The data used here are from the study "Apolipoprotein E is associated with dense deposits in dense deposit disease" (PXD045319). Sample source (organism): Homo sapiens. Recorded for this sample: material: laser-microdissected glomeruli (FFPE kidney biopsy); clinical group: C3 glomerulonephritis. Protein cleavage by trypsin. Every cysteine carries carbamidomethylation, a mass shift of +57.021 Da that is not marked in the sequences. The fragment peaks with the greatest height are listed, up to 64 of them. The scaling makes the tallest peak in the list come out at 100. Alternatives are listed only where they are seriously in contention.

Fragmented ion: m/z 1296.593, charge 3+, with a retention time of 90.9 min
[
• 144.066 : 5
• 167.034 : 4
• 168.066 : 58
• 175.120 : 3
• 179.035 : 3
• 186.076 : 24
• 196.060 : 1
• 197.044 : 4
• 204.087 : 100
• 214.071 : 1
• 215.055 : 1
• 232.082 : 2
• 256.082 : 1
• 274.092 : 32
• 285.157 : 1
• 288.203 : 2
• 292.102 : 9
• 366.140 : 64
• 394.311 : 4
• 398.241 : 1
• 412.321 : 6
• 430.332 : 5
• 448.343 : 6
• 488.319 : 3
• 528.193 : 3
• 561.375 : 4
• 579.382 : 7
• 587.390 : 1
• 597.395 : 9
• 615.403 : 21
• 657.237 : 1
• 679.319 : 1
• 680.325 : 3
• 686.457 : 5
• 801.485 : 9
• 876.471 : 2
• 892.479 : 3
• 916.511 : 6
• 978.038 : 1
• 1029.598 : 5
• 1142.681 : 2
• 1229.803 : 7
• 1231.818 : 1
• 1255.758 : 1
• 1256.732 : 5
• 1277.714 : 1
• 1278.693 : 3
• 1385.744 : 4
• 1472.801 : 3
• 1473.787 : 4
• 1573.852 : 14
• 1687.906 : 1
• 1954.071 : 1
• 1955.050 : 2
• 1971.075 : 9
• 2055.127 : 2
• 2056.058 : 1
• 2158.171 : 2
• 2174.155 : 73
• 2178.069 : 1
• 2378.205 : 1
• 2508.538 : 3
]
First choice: AVNITSENLIDDVVSLIR plus an N-glycan near 1915 Da; its composition is open, taking the precursor as the M+2 isotope peak - 90%
Peak identities: HexNAc fragment 144.066; HexNAc-2H2O 168.066; y1 175.120; HexNAc-H2O 186.076; HexNAc 204.087; b3 285.157; y2 288.203; HexHexNAc 366.140; b4 398.241; y4 488.319; Hex2HexNAc 528.193; y5 587.390; y6 686.457; y7 801.485; y16-NH3++ 892.479; y8 916.511; y9 1029.598; y10 1142.681; y11 1256.732; y13 1472.801; y14 1573.852; Y0 1971.075; Y1 2174.155